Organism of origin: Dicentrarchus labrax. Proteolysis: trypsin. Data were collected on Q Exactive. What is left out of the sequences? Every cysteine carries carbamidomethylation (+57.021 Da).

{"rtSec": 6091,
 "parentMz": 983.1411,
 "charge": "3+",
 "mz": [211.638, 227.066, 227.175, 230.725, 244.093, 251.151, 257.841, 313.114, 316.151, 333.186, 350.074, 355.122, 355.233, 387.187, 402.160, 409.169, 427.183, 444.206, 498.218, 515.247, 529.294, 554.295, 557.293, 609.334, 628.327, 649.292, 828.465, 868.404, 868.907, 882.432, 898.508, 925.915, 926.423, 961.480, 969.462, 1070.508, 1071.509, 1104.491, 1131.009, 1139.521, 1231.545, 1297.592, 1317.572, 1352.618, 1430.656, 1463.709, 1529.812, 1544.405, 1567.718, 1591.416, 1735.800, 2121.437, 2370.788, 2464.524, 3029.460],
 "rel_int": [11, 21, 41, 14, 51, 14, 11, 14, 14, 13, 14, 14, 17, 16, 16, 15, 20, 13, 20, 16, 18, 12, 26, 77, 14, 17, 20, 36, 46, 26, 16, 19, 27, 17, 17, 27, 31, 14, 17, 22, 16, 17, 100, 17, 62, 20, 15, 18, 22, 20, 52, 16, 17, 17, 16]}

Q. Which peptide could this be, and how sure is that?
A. IIQDSLAQIDDPAHISCTSSADYLASR (99%)

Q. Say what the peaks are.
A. b2 227.175, int(QD) 244.093, int(HI) 251.151, int(DSL) 316.151, y3 333.186, b3 355.233, int(DSLA) 387.187, int(IQDS) 444.206, a5 529.294, b5 557.293, y5 609.334, y16++ 868.404, y16++ iso1 868.907, y8 882.432, y17++ 925.915, y17++ iso1 926.423, y9 969.462, y10 1070.508, y10 iso1 1071.509, y21-NH3++ 1131.009, y21++ 1139.521, y12 1317.572, y25-NH3++ 1352.618, y13 1430.656, y14 1567.718, y16 1735.800